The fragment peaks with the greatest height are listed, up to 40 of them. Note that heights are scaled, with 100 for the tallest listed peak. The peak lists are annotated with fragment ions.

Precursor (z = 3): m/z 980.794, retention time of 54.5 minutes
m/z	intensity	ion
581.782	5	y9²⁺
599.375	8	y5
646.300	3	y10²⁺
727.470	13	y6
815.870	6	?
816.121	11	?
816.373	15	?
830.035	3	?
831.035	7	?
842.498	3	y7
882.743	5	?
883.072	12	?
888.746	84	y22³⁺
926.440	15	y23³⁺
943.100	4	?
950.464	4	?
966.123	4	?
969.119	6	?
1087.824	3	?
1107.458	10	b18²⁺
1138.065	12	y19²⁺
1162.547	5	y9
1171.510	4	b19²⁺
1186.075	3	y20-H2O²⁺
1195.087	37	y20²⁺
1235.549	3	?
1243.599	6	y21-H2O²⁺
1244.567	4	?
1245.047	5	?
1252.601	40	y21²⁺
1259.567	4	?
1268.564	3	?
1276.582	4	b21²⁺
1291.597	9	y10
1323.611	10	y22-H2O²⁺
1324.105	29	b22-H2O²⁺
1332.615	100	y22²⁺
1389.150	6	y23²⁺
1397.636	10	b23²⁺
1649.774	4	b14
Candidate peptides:
1) YIC[Carbamidomethyl]DNQ[Ammonia-loss]DTISSKLKEC[Carbamidomethyl]C[Carbamidomethyl]DKPLLEK | 0.55
2) YIC[Carbamidomethyl]DN[Ammonia-loss]QDTISSKLKEC[Carbamidomethyl]C[Carbamidomethyl]DKPLLEK | 0.15

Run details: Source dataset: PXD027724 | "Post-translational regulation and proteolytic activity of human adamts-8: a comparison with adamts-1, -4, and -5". Organism(s): Homo sapiens. In vitro digests were reduced, alkylated and trypsin-digested in urea, then desalted on C18 Sep-Pak. Analysed by nano-LC C18 90-min gradient on an Orbitrap Fusion Lumos with data-dependent CID ion-trap MS/MS, label-free. Conditions of this sample: material: recombinant osteopontin in vitro digest; treatment: ADAMTS8 digestion. The digesting enzyme was trypsin. Run on Orbitrap Fusion Lumos, fragmented with CID.